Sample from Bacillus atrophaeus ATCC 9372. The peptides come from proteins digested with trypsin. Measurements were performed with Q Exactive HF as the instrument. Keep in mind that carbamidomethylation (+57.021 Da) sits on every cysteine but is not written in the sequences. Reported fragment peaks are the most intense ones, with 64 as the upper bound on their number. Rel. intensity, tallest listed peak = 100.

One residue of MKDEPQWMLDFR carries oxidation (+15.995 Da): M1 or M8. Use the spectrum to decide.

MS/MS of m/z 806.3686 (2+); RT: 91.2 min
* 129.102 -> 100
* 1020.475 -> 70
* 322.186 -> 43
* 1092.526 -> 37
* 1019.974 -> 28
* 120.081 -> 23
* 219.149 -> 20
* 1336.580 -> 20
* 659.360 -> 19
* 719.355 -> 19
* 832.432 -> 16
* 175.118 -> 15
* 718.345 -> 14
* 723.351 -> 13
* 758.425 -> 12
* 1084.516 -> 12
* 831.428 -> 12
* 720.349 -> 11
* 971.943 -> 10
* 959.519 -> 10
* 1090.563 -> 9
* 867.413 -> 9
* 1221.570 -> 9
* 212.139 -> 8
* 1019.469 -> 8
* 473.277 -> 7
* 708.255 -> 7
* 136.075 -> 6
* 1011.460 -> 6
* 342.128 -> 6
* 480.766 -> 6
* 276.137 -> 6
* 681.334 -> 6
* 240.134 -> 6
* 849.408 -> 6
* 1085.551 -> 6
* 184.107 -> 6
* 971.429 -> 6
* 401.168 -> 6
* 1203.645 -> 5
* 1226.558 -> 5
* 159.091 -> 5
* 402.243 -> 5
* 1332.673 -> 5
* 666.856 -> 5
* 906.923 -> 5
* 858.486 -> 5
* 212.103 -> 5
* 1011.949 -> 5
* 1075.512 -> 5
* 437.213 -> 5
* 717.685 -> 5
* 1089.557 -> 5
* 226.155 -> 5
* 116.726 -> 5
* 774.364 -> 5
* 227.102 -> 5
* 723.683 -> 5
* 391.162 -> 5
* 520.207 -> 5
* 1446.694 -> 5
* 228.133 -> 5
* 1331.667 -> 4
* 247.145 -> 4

The peptide is M(+15.99)KDEPQWMLDFR; the site is M1. The fragment evidence, y6 at 867.413, y8 at 1092.526 and y10 at 1336.580, agrees with M1 but not with M8.

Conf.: 99%
Fragment assignments: 120.081: imm(F), 159.091: imm(W), 175.118: y1, 212.139: b2-CH4SO, 276.137: b2, 322.186: y2, 342.128: internal DEP, 391.162: b3, 437.213: y3, 520.207: b4, 681.334: y5, 774.364: precursor-CH4SO 2+, 849.408: y6-H2O, 867.413: y6, 1075.512: y8-NH3, 1092.526: y8, 1221.570: y9, 1336.580: y10, 1446.694: y11-H2O